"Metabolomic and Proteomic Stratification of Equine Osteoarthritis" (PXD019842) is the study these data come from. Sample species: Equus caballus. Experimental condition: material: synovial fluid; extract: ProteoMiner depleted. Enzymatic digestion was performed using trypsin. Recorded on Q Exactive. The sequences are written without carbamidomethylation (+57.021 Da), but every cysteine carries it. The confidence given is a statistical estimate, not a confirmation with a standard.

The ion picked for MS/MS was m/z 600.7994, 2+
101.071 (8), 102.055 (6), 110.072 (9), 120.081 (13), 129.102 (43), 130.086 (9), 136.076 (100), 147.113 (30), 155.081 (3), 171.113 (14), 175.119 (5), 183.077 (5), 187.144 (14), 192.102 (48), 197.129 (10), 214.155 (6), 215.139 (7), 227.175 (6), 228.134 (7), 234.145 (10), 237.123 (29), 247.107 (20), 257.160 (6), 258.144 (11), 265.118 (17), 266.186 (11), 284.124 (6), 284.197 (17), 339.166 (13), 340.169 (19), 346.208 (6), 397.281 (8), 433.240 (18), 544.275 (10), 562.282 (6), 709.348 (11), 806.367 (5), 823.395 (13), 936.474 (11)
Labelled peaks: 101.071 (immonium Q), 102.055 (immonium E), 120.081 (immonium F), 129.102 (y1-18), 130.086 (y1-17), 136.076 (immonium Y), 147.113 (y1), 187.144 (TL-28 internal), 197.129 (TL-18 internal), 215.139 (TL internal), 228.134 (LN internal), 237.123 (a2), 247.107 (b2-18), 257.160 (y2-18), 258.144 (y2-17), 265.118 (b2), 346.208 (y3), 433.240 (y4), 544.275 (y5-18), 562.282 (y5), 709.348 (y6), 806.367 (y7-17), 823.395 (y7), 936.474 (y8)
Candidate sequences: {"YTLNFESAQK": 0.99}
Chemical formula: C54H81N13O18
Theoretical neutral mass: 1199.5823 Da
Backbone bonds with an ion: 7 of 9
From protein: Versican core protein (VCAN, A0A5F5PVK6)
Organism: Equus caballus